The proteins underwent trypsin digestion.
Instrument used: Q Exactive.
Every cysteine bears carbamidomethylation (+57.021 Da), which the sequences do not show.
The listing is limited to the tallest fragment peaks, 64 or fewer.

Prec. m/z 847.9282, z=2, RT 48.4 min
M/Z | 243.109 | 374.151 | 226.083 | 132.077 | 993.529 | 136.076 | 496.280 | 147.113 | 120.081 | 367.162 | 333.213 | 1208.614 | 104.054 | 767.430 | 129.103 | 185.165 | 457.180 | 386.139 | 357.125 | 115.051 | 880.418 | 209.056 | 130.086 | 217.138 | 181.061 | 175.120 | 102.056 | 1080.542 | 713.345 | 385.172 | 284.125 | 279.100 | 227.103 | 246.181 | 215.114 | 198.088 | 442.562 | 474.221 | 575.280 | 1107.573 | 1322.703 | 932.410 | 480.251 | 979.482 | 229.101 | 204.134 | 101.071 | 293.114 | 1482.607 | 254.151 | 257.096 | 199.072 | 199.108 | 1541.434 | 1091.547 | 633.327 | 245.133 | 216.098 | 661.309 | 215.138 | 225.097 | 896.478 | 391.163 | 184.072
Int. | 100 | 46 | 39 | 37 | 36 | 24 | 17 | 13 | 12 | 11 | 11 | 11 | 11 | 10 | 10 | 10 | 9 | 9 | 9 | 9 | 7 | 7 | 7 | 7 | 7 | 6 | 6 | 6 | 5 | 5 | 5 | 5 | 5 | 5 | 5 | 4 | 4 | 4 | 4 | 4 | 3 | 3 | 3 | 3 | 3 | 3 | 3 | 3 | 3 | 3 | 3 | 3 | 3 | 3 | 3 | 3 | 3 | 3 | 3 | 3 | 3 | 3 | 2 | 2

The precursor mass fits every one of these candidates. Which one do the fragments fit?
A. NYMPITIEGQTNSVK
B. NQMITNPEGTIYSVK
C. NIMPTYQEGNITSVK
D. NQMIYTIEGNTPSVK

(B)

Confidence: near certain
Ion assignments:
- 101.071: immonium Q
- 102.056: immonium E
- 104.054: immonium M
- 129.103: y1-H2O
- 130.086: y1-NH3
- 136.076: immonium Y
- 147.113: y1
- 198.088: internal TN-H2O
- 199.108: internal PE-CO
- 215.114: a2
- 215.138: internal IT
- 216.098: internal TN
- 217.138: internal MI-CO
- 225.097: b2-H2O
- 226.083: b2-NH3
- 227.103: internal PE
- 243.109: b2
- 245.133: internal MI
- 246.181: y2
- 284.125: internal PEG
- 333.213: y3
- 357.125: b3-NH3
- 374.151: b3
- 385.172: internal PEGT
- 496.280: y4
- 767.430: y7
- 896.478: y8
- 993.529: y9
- 1107.573: y10
- 1208.614: y11